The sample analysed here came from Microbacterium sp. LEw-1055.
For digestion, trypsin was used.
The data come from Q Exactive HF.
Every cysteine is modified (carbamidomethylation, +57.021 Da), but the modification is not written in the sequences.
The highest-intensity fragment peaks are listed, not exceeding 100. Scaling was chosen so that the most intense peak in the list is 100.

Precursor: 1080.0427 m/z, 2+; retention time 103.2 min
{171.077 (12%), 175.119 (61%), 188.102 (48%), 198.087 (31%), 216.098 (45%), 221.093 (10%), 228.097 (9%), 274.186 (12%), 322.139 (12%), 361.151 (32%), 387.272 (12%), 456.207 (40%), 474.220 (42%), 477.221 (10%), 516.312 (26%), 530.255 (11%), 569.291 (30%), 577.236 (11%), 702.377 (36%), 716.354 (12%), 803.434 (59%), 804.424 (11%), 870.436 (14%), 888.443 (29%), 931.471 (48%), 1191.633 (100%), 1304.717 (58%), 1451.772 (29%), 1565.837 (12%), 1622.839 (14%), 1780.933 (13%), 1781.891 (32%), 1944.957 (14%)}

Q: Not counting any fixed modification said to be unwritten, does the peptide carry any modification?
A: Modifications to report: none.

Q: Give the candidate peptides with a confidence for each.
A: NTYGTGNFLIFQTGEEIVR
Estimated probability: 0.99

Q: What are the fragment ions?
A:
175.12  y1
188.10  a2
198.09  b2-H2O
216.10  b2
221.09  YG internal
274.19  y2
322.14  TYG internal
361.15  b3-H2O
387.27  y3
516.31  y4
577.24  b6-NH3
702.38  y6
803.43  y7
931.47  y8
1191.63  y10
1304.72  y11
1451.77  y12
1565.84  y13
1622.84  y14
1780.93  y16

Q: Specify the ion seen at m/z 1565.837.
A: mz=1565.837; ion=y13; description=the last 13 residues (NFLIFQTGEEIVR), charge 1+

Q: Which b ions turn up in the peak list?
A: b2.

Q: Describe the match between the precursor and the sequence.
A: Calculated m/z: 1080.0420; error: +0.6 ppm.

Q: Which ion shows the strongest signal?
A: The peak at m/z 1191.633 is y10: the last 10 residues (IFQTGEEIVR), charge 1+.